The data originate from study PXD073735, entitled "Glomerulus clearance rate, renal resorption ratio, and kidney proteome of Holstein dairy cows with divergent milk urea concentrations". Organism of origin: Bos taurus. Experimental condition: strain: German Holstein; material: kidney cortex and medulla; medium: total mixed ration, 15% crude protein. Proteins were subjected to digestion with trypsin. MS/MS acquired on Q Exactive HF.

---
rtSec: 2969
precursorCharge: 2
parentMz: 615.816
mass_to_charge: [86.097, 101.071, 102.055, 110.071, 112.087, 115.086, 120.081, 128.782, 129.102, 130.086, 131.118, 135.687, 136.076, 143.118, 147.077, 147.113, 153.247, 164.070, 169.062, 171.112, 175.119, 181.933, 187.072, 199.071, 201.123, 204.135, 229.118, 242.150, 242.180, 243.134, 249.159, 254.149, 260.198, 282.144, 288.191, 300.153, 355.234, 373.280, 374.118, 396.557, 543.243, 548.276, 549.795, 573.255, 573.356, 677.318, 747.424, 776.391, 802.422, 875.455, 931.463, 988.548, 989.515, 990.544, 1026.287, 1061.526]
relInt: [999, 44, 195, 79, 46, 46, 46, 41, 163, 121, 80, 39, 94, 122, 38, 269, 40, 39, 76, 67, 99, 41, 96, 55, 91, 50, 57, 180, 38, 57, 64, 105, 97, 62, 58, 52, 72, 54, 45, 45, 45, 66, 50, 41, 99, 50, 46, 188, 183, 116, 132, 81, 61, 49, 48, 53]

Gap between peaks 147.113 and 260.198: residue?
The residue matching the gap of 113.085 is leucine or isoleucine (L/I), residue mass 113.084.

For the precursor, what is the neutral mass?
It comes to 1229.617 Da, via (m/z − 1.00728) × 2.

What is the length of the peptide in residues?
Peptide length = 11 residues.

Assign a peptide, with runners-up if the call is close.
EGLEDNAEIIK, 99%

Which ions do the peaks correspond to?
86.097 [imm(L/I)], 147.113 [y1], 102.055 [a1], 802.422 [y7], 129.102 [y1-H2O], 931.463 [y8], 143.118 [int GL-CO], 130.086 [y1-NH3], 573.356 [y5], 260.198 [y2], 187.072 [b2], 169.062 [b2-H2O], 171.112 [int GL], 282.144 [b3-H2O], 243.134 [int LE], 373.280 [y3], 300.153 [b3]